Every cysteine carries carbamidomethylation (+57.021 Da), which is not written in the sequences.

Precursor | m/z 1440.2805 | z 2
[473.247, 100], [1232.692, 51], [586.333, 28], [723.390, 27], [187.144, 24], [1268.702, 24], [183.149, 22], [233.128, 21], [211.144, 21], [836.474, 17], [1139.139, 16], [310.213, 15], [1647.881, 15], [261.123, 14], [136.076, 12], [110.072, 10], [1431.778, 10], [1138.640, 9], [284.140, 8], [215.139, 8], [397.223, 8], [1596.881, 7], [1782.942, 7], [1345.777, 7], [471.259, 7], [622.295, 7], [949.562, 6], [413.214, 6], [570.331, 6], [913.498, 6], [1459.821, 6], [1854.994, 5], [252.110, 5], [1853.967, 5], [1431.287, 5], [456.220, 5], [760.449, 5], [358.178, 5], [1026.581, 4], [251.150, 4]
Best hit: TLEPYPLVIAGEHNIPWLLHLPGSGR (very high)
Theoretical neutral mass: 2878.5494 Da
Explained intensity: 97%
Backbone bonds with an ion: 15 of 25
Protein: Gamma-glutamylaminecyclotransferase (GGACT, Q9BVM4)
Protein positions: 36-61
Protein's organism: Homo sapiens
Precursor neutral mass: 2878.546 Da
Residues the ladder does not order: T1-L2, P4-Y5, P6-V8, G11-E12, P16-W17, P22-R26
Assignments:
- 110.072: H immonium
- 136.076: Y immonium
- 183.149: PL-CO internal
- 187.144: a2
- 211.144: PL internal
- 215.139: b2
- 233.128: PY-CO internal
- 251.150: LH internal
- 252.110: HN internal
- 261.123: PY internal
- 284.140: PW internal
- 310.213: PLV internal
- 358.178: PYP internal
- 397.223: IPW internal
- 456.220: y5-NH3
- 471.259: PYPL internal
- 473.247: y5
- 570.331: PYPLV internal
- 586.333: y6
- 723.390: y7
- 760.449: PWLLHL internal
- 836.474: y8
- 913.498: b8
- 949.562: y9
- 1026.581: b9
- 1138.640: y21++
- 1139.139: y21++ M+1
- 1232.692: y11
- 1268.702: y23++
- 1345.777: y12
- 1431.287: p-H2O++
- 1431.778: p-NH3++
- 1459.821: y13
- 1596.881: y14
- 1647.881: b15
- 1782.942: y16
- 1853.967: y17

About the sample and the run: Sample from Homo sapiens. Proteins were cut into peptides with trypsin. Spectra were acquired by HCD fragmentation.